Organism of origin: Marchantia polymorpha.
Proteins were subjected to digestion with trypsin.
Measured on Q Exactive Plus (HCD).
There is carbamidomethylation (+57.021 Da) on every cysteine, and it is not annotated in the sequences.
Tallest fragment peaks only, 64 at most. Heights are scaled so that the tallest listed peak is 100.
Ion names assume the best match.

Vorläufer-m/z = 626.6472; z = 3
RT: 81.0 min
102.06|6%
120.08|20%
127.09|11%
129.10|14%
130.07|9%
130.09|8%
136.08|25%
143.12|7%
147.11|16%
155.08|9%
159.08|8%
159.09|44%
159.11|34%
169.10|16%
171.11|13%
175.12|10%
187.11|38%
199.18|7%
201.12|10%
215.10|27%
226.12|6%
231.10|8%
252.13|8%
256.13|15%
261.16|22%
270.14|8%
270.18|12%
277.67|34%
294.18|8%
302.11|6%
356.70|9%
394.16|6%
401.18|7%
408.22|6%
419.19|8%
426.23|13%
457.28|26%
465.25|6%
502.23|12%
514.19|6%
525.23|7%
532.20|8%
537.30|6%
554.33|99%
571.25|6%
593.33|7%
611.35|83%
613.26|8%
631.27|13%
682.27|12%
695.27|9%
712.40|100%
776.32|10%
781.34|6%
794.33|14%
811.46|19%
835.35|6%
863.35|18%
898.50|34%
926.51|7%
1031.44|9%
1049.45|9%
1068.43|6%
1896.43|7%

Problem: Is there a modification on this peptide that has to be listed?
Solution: No, there is none to report.

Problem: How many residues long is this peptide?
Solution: Its length is 17 residues.

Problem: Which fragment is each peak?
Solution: {"147.11": "y1", "261.16": "y2", "457.28": "y4", "554.33": "y5", "277.67": "y5++", "611.35": "y6", "712.40": "y7", "356.70": "y7++", "811.46": "y8", "898.50": "y9", "215.10": "b2", "401.18": "b3", "502.23": "b4", "631.27": "b5", "794.33": "b6", "129.10": "y1-H2O", "130.09": "y1-NH3", "537.30": "y5-NH3", "613.26": "b5-H2O", "776.32": "b6-H2O", "863.35": "b7-H2O", "1049.45": "b9-H2O", "187.11": "a2", "127.09": "internal GP-CO", "155.08": "internal GP", "159.08": "internal TG", "201.12": "internal VT", "231.10": "internal TE", "252.13": "internal GPP", "256.13": "internal TGP", "294.18": "internal PPV", "302.11": "internal DW", "394.16": "internal TEY", "408.22": "internal PPVN", "102.06": "immonium E", "136.08": "immonium Y", "159.09": "immonium W"}

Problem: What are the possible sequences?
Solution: VDWTEYSVSVTGPPVNK
Chance of being right: 0.99

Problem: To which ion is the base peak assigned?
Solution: The identity of the m/z 712.40 peak is y7: the last 7 residues (TGPPVNK), charge 1+.

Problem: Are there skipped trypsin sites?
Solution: No missed cleavages.

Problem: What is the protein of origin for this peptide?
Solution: 3-phosphoshikimate 1-carboxyvinyltransferase (AXG93_93s1370, A0A176WSA0), residues 380 to 396.

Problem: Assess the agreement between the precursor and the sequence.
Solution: Calculated m/z 626.6475 implies an error of -0.5 ppm.